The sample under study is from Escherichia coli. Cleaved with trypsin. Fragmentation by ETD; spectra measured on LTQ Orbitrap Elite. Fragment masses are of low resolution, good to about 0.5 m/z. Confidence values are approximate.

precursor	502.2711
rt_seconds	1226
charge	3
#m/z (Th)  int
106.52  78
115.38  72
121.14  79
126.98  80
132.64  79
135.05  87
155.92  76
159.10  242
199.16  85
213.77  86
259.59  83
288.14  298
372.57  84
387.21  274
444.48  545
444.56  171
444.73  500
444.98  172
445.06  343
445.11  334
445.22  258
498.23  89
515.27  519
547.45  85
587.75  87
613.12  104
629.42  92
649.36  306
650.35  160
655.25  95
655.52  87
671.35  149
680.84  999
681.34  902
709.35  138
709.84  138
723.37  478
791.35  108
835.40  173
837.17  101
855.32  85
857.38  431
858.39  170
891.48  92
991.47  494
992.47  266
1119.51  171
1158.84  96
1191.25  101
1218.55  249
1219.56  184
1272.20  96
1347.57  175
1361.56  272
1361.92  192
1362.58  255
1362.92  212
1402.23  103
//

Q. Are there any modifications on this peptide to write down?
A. No.

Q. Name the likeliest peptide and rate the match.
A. AGFVTRDARQVER [99%]

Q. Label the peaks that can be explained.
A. 159.10 is z1, 288.14 is z2, 387.21 is z3, 515.27 is z4, 671.35 is z5, 857.38 is z7, 680.84 is z11²⁺, 709.84 is z12²⁺, 649.36 is c6, 835.40 is c8, 991.47 is c9, 1119.51 is c10, 1218.55 is c11, 1347.57 is c12

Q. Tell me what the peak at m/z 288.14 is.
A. The peak at m/z 288.14 is the ion z2, which here means the last 2 residues (ER), charge 1+.

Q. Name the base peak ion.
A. m/z 680.84 is assigned as z11²⁺, that is, the last 11 residues (FVTRDARQVER), charge 2+.